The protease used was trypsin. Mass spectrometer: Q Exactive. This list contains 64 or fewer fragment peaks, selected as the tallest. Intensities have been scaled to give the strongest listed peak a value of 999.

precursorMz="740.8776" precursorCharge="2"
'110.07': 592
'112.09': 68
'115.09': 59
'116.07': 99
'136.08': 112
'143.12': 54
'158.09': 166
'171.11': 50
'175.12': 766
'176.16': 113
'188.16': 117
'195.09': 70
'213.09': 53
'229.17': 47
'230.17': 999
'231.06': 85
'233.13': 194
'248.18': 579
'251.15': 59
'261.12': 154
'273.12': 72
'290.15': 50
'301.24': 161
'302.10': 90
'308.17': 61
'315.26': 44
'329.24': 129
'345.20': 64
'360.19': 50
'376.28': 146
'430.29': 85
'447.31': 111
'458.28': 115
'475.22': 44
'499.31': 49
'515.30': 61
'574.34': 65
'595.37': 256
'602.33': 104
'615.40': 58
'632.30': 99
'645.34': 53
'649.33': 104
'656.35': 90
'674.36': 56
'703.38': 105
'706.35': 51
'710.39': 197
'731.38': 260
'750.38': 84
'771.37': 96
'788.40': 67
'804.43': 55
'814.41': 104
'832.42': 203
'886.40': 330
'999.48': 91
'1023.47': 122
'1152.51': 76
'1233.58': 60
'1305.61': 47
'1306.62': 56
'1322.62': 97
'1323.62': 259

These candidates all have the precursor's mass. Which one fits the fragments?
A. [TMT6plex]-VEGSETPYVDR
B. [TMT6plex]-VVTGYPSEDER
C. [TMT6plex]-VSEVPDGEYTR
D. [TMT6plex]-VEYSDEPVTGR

Candidate A. b and y ions that find a matching peak: 13 for A, 4 for B, 4 for C and 6 for D.

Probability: 99%
Ions assigned:
112.09	imm. R-NH3
136.08	imm. Y
158.09	y1-NH3
175.12	y1
230.17	cleaved tag
273.12	y2-NH3
290.15	y2
301.24	a1
329.24	b1
360.19	int(PYV)
430.29	a2
458.28	b2
475.22	y8-NH3 2+
515.30	b3
574.34	a4
602.33	b4
632.30	y5-NH3
649.33	y5
703.38	a5
731.38	b5
750.38	y6
804.43	a6
814.41	b6-H2O
832.42	b6
1023.47	y9
1152.51	y10
1306.62	b10